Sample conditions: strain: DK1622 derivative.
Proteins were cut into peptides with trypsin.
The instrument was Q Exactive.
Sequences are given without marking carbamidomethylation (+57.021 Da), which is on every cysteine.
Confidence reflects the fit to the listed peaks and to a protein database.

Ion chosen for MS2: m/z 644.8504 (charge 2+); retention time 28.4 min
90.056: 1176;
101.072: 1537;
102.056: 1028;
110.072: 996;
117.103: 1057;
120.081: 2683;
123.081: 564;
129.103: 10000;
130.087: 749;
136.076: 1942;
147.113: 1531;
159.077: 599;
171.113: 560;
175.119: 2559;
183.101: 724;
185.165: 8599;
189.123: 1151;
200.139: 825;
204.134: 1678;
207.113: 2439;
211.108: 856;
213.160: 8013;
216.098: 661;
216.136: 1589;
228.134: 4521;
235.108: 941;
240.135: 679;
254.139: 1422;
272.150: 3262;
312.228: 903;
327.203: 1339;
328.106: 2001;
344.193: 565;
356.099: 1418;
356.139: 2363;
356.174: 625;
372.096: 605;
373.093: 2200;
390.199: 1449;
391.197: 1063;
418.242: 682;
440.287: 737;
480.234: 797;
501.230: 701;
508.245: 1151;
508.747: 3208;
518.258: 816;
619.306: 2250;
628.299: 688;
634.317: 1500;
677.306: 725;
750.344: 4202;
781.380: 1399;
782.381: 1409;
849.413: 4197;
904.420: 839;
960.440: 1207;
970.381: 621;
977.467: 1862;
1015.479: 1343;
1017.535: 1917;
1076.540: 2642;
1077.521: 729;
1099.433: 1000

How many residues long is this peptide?
Residues: 12.

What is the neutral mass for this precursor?
The value is 1287.686 Da, the product of (m/z − 1.00728) and 2.

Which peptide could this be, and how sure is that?
LVVQVMTQGEGK
Probability: 0.99
Other contenders: none found

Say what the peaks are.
{"101.072": "Q immonium", "102.056": "E immonium", "129.103": "y1-18", "130.087": "y1-17", "147.113": "y1", "185.165": "a2", "204.134": "y2", "213.160": "b2", "312.228": "b3", "327.203": "internal VVQ", "390.199": "y4", "440.287": "b4", "480.234": "y9-18^2", "501.230": "y5-17", "518.258": "y5", "619.306": "y6", "750.344": "y7", "849.413": "y8", "960.440": "y9-17", "977.467": "y9", "1076.540": "y10"}